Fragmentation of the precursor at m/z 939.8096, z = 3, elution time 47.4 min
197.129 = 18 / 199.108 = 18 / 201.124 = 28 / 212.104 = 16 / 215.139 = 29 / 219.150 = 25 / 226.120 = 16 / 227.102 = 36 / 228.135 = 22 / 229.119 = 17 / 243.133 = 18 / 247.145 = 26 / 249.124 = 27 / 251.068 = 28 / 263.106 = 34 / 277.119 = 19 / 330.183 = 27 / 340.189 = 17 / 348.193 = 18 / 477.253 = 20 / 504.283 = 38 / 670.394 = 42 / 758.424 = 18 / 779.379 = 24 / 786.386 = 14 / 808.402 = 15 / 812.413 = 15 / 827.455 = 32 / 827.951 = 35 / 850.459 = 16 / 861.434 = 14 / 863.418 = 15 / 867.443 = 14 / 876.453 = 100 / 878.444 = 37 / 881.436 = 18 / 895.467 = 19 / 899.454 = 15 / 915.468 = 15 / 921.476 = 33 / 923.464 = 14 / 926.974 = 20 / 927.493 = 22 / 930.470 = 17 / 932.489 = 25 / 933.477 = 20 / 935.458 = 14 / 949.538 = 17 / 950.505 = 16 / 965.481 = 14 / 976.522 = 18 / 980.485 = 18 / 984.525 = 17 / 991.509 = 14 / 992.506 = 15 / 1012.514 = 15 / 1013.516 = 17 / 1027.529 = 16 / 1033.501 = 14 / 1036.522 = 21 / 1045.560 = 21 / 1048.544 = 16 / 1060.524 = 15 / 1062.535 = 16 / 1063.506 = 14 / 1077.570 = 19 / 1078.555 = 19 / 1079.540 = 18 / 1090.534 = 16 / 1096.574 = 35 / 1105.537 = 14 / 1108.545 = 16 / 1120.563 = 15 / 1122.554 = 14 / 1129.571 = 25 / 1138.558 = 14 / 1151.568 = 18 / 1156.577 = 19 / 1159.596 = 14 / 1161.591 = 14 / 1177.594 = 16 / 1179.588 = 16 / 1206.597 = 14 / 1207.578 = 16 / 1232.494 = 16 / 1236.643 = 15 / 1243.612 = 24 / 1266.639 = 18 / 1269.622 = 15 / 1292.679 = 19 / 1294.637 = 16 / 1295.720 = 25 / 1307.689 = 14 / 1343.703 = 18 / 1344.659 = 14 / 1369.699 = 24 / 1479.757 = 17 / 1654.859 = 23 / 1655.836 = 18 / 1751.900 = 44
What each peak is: y10 (1036.522), y13 (1369.699), y16 (1654.859), y17 (1751.900), y17 2+ (876.453), y21 2+ (1096.574), b2 (247.145), b3 (348.193), b8 (965.481), b17 2+ (926.974), y17-H2O 2+ (867.443), b3-H2O (330.183), b4-H2O (477.253), a2 (219.150)
Call: FVTFMPEITPPTSPHVALEAASEAFK
How sure: strong
PTMs: none
Formula: C131H197N29O38S
Explained intensity: 20%
Neutral mass: 2816.407 Da
Order taken from the database: F1-V2, F4-M5, P6-I8, P11-S13, P14-V16, L18-K26

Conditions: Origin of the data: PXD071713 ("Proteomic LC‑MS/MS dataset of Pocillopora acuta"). The material is from Pocillopora acuta. Conditions of this sample: material: whole larvae (pool of 10); time: planula larva. For digestion, trypsin was used. Acquisition details: instrument Q Exactive HF, fragmentation HCD.